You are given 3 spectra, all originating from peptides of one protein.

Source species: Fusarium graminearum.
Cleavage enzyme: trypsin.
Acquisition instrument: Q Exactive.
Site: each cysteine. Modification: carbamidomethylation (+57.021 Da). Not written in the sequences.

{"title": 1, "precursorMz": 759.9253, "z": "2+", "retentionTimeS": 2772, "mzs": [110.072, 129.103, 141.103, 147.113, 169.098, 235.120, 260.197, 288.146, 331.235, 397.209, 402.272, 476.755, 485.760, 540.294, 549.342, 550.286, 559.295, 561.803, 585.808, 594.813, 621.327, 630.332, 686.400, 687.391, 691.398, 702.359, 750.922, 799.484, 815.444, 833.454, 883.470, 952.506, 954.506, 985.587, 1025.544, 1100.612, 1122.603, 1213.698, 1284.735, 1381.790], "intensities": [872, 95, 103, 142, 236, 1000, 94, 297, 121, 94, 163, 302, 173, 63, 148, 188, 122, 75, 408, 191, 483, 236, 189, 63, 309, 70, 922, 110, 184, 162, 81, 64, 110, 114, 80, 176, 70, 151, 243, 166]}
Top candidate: HPAIDSVIHFAALK, confident, 99%
Peak identities: 235.12 b2; 750.92 prec-H2O(2+); 110.07 imm H; 621.33 b12-H2O(2+); 585.81 b11-H2O(2+); 691.40 y13(2+); 476.76 b9-H2O(2+); 288.15 b3-H2O; 1284.74 y12; 169.10 internal PA; 630.33 b12(2+); 594.81 b11(2+); 686.40 y6; 550.29 b10-H2O(2+); 815.44 b8-H2O; 1100.61 y10; 485.76 b9(2+); 1381.79 y13; 402.27 y4; 833.45 b8; 1213.70 y11; 549.34 y5; 147.11 y1; 559.30 b10(2+); 331.24 y3; 985.59 y9; 799.48 y7; 141.10 internal PA-CO; 129.10 y1-H2O; 260.20 y2; 397.21 internal PAID; 702.36 b7-H2O; 952.51 b9-H2O

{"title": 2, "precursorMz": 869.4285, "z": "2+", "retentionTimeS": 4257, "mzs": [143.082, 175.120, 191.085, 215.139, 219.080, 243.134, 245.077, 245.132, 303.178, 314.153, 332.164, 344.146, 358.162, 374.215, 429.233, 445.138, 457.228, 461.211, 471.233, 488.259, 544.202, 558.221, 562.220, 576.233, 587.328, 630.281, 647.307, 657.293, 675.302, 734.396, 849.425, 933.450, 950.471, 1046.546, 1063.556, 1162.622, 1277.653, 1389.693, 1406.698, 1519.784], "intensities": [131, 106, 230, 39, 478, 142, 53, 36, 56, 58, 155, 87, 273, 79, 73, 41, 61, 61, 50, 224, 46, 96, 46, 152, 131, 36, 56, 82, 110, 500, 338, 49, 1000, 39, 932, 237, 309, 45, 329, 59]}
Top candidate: SMIEDVITDFVNAQR, confident, 99%
Peak identities: 950.47 y8; 1063.56 y9; 734.40 y6; 219.08 b2; 849.43 y7; 1406.70 y12; 1277.65 y11; 358.16 internal IED; 1162.62 y10; 191.09 a2; 488.26 y4; 332.16 b3; 576.23 b5; 243.13 internal IE; 587.33 y5; 675.30 b6; 175.12 y1; 558.22 b5-H2O; 344.15 internal EDV; 657.29 b6-H2O; 374.22 y3; 429.23 internal DVIT; 457.23 internal IEDV; 461.21 b4; 1519.78 y13; 314.15 b3-H2O; 303.18 y2; 647.31 a6; 245.08 internal ED; 471.23 y4-NH3; 933.45 y8-NH3; 215.14 internal IT; 245.13 internal MI

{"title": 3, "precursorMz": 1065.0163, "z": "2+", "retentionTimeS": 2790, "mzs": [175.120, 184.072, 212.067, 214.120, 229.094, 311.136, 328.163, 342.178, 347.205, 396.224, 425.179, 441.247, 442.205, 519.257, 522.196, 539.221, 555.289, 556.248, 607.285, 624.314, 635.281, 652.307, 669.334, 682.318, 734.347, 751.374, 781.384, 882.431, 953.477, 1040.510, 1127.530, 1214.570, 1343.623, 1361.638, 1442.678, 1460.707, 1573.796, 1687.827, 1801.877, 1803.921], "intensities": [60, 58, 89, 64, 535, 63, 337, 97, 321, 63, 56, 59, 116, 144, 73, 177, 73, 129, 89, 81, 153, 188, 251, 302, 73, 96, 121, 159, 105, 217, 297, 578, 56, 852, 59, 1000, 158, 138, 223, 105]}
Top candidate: NNVNNIVFSSSATVYGDATR, confident, 99%
Peak identities: 1460.71 y14; 1361.64 y13; 1214.57 y12; 229.09 b2; 328.16 b3; 347.21 y3; 682.32 y6; 1127.53 y11; 669.33 b6; 1801.88 y17; 1040.51 y10; 652.31 b6-NH3; 539.22 b5-NH3; 882.43 y8; 1573.80 y15; 519.26 y5; 1687.83 y16; 556.25 b5; 781.38 y7; 442.21 b4; 953.48 y9; 342.18 internal NNI; 751.37 b7-NH3; 212.07 b2-NH3; 214.12 internal NV; 311.14 b3-NH3; 175.12 y1; 441.25 internal VNNI; 1442.68 y14-H2O; 1343.62 y13-H2O; 425.18 b4-NH3

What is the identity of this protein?
UDP-glucose 4-epimerase (FUG_LOCUS18752, A0A4E9EA64, Gibberella zeae).

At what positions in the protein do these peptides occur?
HPAIDSVIHFAALK (75-88), NNVNNIVFSSSATVYGDATR (123-142), SMIEDVITDFVNAQR (166-180).

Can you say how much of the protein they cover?
49/377 residues (13%).